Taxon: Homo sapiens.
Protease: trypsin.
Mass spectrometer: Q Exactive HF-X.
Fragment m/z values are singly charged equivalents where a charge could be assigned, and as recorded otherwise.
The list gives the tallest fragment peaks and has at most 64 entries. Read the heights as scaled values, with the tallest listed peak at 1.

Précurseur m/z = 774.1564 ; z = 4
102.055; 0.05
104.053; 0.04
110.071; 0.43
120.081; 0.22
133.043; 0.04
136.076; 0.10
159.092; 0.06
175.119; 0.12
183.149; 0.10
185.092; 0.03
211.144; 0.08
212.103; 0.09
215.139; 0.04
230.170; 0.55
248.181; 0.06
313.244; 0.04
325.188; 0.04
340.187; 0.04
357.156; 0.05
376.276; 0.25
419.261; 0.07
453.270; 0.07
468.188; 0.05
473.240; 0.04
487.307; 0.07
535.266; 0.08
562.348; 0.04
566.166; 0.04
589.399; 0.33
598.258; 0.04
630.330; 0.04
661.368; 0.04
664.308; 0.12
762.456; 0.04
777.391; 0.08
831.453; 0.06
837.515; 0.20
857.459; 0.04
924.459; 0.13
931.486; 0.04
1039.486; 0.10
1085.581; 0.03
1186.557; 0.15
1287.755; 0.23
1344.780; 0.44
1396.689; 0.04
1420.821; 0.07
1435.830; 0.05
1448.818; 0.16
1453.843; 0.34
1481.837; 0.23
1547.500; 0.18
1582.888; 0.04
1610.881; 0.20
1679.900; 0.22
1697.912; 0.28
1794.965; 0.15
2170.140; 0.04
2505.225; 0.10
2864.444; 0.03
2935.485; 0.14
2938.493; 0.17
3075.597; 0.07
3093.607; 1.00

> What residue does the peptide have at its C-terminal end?
Arginine, R.

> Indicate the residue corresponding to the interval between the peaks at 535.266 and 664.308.
They sit 129.042 apart, and that matches glutamate (E) (residue mass 129.043).

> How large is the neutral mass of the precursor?
Multiplying (m/z − 1.00728) by 4 gives a neutral mass of 3092.596 Da.

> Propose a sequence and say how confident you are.
(+229.16)-LLK(+229.16)ETEDGHESPLFDFIESC(+57.02)LR [99%]

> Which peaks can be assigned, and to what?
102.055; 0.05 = imm(E)
104.053; 0.04 = unassigned
110.071; 0.43 = imm(H)
120.081; 0.22 = imm(F)
133.043; 0.04 = imm(C(cam))
136.076; 0.10 = unassigned
159.092; 0.06 = unassigned
175.119; 0.12 = y1
183.149; 0.10 = unassigned
185.092; 0.03 = unassigned
211.144; 0.08 = unassigned
212.103; 0.09 = unassigned
215.139; 0.04 = unassigned
230.170; 0.55 = intact tag
248.181; 0.06 = unassigned
313.244; 0.04 = unassigned
325.188; 0.04 = unassigned
340.187; 0.04 = unassigned
357.156; 0.05 = unassigned
376.276; 0.25 = unassigned
419.261; 0.07 = unassigned
453.270; 0.07 = unassigned
468.188; 0.05 = unassigned
473.240; 0.04 = int PLFD
487.307; 0.07 = unassigned
535.266; 0.08 = y4
562.348; 0.04 = unassigned
566.166; 0.04 = unassigned
589.399; 0.33 = unassigned
598.258; 0.04 = unassigned
630.330; 0.04 = unassigned
661.368; 0.04 = unassigned
664.308; 0.12 = y5
762.456; 0.04 = unassigned
777.391; 0.08 = y6
831.453; 0.06 = unassigned
837.515; 0.20 = unassigned
857.459; 0.04 = unassigned
924.459; 0.13 = y7
931.486; 0.04 = unassigned
1039.486; 0.10 = y8
1085.581; 0.03 = b15²⁺
1186.557; 0.15 = y9
1287.755; 0.23 = b7
1344.780; 0.44 = b8
1396.689; 0.04 = y11
1420.821; 0.07 = unassigned
1435.830; 0.05 = unassigned
1448.818; 0.16 = unassigned
1453.843; 0.34 = a9
1481.837; 0.23 = b9
1547.500; 0.18 = unassigned
1582.888; 0.04 = a10
1610.881; 0.20 = b10
1679.900; 0.22 = b11-H2O
1697.912; 0.28 = b11
1794.965; 0.15 = b12
2170.140; 0.04 = b15
2505.225; 0.10 = unassigned
2864.444; 0.03 = unassigned
2935.485; 0.14 = unassigned
2938.493; 0.17 = unassigned
3075.597; 0.07 = unassigned
3093.607; 1.00 = p

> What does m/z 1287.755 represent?
The signal at m/z 1287.755 corresponds to b7, namely the first 7 residues (LLKETED), charge 1+.

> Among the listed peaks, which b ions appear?
b7, b8, b9, b10, b11, b12 and b15.